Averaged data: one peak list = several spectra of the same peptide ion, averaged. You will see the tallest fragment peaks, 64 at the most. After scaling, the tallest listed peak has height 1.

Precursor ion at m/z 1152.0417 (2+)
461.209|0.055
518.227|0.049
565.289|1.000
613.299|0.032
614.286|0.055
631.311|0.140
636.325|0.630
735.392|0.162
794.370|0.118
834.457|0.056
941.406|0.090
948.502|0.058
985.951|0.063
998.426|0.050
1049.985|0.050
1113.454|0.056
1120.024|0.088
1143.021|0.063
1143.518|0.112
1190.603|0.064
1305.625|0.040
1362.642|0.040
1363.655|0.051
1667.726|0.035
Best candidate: GFQQGLYM[Oxidation]GN[Deamidated]GGGANVVAPGYTK, 0.99
Molecular formula: C101H151N27O33S | Cleavages seen: 14 of 22 | Order taken from the database: G1-F2, G11-A14, P19-K23
Peak labels:
mz,ion
461.209,b4
518.227,b5
565.289,y5
613.299,b6-H2O
614.286,b6-NH3
631.311,b6
636.325,y6
735.392,y7
794.370,b7
834.457,y8
941.406,b8
948.502,y9
985.951,y20^2+
998.426,b9
1049.985,y21^2+
1113.454,b10
1120.024,precursor-CH4SO^2+
1143.021,precursor-H2O^2+
1143.518,precursor-NH3^2+
1190.603,y13
1305.625,y14
1362.642,y15
1363.655,y15 M+1
1667.726,b17

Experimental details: Taxon: Zea mays. Fragmentation used: CID.